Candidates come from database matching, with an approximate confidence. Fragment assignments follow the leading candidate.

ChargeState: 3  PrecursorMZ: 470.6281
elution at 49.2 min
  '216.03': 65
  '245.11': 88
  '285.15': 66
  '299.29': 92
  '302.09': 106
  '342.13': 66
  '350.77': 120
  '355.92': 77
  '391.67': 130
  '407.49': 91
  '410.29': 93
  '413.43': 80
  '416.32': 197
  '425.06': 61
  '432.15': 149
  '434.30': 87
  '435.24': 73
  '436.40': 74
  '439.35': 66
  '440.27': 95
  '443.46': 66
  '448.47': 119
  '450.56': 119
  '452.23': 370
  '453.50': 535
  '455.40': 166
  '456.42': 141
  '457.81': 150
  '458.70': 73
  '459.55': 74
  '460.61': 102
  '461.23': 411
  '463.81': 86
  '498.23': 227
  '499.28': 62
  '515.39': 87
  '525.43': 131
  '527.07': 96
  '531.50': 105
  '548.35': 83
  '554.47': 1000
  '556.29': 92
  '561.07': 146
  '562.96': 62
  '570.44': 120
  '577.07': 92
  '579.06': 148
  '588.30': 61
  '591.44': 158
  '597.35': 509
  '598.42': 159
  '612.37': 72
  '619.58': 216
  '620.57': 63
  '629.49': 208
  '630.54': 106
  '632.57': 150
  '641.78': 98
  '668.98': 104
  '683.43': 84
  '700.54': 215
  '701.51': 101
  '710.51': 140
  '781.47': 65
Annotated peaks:
  416.32 y3 +IRK
  515.39 y4 +V
  629.49 y5 +N
  700.54 y6 +A
  350.77 y6 2+
  407.49 y7 2+ +L
  570.44 y10 2+ +LNV
  597.35 b5
  710.51 b6 +L
  355.92 b6 2+
  781.47 b7 +A
  448.47 b8 2+ +N
  554.47 b10 2+ +VI
  632.57 b11 2+ +R
  285.15 y2-H2O
  612.37 y5-NH3
  439.35 b8-H2O 2+
  498.23 b4 or b9 2+
  598.42 b5 M+1
  630.54 y5 M+1
  701.51 y6 M+1
Shortlist:
* [+57.0215]-GRLNVLANVIRK 0.60
* something unlisted 0.40

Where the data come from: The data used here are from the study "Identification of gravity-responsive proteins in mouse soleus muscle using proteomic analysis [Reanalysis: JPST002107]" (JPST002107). The sample under study is from Mus musculus. Proteomic study of mouse soleus muscle under altered gravity (spaceflight, hypergravity and hindlimb unloading) to find gravity-responsive proteins linked to muscle and bone loss. Muscles from male C57BL/6J mice were analysed against matched controls, and soluble and insoluble protein fractions appear to have been measured separately. Recorded for this sample: strain: C57BL/6J; material: soleus muscle; treatment: hypergravity. For digestion, trypsin was used. Note that the instrument was LTQ Orbitrap Elite. Expect fragment mass errors of up to 0.5 m/z.